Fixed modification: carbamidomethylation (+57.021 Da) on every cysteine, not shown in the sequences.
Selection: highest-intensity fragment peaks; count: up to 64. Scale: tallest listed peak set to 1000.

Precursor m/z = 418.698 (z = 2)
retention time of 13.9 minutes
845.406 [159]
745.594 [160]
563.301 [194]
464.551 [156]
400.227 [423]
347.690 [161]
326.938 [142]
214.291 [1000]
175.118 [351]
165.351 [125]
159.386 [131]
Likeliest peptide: GSEYPQR, probability 95%
Mods: none
Elemental formula: C35H53N11O13
Intensity explained: 32%
Cleavages seen: 3 of 6
Residues whose order the peaks leave open: G1-E3, P5-Q6
Labelled peaks: {"175.118": "y1", "400.227": "y3", "563.301": "y4"}

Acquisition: Derived from Mycobacterium tuberculosis. Experimental condition: material: cells; medium: Middlebrook 7H9 with OADC; extract: whole-cell lysate, in-gel trypsin digest. Peptides were generated by digestion with trypsin. Data were collected on Q Exactive.